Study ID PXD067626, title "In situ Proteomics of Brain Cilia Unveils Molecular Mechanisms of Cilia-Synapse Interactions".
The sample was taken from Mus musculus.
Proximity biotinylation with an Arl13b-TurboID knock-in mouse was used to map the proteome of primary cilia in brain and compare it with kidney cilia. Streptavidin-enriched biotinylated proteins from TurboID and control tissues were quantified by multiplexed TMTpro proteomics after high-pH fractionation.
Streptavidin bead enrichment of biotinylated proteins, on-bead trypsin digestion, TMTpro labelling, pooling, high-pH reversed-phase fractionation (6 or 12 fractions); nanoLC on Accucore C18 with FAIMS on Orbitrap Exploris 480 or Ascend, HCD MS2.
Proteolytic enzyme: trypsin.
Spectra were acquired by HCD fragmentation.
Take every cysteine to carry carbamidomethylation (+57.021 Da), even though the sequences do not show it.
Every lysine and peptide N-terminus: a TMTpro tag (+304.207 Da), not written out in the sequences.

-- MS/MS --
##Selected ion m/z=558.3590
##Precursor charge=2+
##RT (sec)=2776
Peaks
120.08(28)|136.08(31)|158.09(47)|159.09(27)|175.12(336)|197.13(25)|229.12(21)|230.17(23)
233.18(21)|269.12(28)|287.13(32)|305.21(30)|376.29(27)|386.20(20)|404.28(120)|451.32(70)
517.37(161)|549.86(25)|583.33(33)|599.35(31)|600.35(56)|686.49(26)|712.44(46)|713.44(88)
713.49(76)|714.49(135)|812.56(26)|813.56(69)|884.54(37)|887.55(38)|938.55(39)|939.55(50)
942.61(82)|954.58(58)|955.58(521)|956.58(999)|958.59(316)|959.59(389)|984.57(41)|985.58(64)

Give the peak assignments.
  175.12 y_1 +R
  599.35 y_5
  712.44 y_6 +L
  404.28 b_1 +V
  517.37 b_2 +L
  713.49 b_4 +PV
  812.56 b_5 +V
  158.09 y_1-NH3
  287.13 y_2-NH3
  386.20 y_3-NH3
  376.29 a_1
  305.21 intact tag

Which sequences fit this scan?
VLPVVER
How sure: 99%
Other contenders: none in contention

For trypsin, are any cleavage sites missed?
The peptide contains none.